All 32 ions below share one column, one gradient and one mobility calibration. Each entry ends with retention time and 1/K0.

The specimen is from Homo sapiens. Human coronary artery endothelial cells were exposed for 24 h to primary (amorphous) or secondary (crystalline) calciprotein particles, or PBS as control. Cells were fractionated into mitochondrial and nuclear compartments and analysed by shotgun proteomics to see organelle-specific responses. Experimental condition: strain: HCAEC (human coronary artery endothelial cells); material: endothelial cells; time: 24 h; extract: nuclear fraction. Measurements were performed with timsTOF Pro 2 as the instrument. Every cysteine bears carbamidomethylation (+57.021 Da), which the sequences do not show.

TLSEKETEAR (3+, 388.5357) RT 7.3 min; 1/K0 = 0.714
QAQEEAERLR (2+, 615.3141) RT 7.9 min; 1/K0 = 0.929
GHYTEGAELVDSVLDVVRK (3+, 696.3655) RT 42.3 min; 1/K0 = 0.978
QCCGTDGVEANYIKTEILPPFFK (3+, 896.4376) RT 46.0 min; 1/K0 = 1.087
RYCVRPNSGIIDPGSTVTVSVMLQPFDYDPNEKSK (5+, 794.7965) RT 43.1 min; 1/K0 = 1.077
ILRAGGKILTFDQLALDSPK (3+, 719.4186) RT 36.0 min; 1/K0 = 0.993
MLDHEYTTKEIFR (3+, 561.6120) RT 20.0 min; 1/K0 = 0.847
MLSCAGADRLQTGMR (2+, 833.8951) RT 17.5 min; 1/K0 = 1.092
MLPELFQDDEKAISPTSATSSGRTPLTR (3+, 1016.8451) RT 36.7 min; 1/K0 = 1.197
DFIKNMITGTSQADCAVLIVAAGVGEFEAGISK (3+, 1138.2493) RT 54.1 min; 1/K0 = 1.112
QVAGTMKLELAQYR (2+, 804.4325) RT 24.7 min; 1/K0 = 1.110
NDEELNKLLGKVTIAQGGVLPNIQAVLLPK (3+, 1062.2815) RT 51.0 min; 1/K0 = 1.095
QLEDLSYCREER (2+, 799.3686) RT 14.5 min; 1/K0 = 1.022
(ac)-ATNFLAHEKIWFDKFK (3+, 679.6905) RT 43.2 min; 1/K0 = 0.910
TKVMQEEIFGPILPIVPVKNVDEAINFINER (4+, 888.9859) RT 51.7 min; 1/K0 = 0.968
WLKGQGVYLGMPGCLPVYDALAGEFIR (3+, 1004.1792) RT 51.8 min; 1/K0 = 1.035
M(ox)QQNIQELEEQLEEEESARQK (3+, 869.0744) RT 32.1 min; 1/K0 = 1.064
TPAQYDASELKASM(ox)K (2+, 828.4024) RT 12.3 min; 1/K0 = 1.101
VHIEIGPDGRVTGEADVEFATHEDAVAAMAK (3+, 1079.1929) RT 36.2 min; 1/K0 = 1.188
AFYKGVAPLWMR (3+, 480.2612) RT 33.3 min; 1/K0 = 0.816
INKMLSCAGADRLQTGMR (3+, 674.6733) RT 18.4 min; 1/K0 = 0.945
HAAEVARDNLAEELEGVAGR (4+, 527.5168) RT 28.6 min; 1/K0 = 0.851
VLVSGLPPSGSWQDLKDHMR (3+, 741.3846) RT 34.6 min; 1/K0 = 0.907
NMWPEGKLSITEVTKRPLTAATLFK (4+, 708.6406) RT 42.0 min; 1/K0 = 0.943
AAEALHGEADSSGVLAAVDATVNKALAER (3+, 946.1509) RT 45.6 min; 1/K0 = 1.208
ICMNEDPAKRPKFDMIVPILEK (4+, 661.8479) RT 37.6 min; 1/K0 = 0.958
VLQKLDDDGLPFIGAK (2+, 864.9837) RT 36.7 min; 1/K0 = 1.125
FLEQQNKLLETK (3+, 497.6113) RT 20.1 min; 1/K0 = 0.768
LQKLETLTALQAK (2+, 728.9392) RT 23.6 min; 1/K0 = 1.041
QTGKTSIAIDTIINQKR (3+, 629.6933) RT 21.8 min; 1/K0 = 0.937
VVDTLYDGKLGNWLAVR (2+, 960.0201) RT 41.7 min; 1/K0 = 1.243
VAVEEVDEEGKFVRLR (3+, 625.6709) RT 24.6 min; 1/K0 = 0.891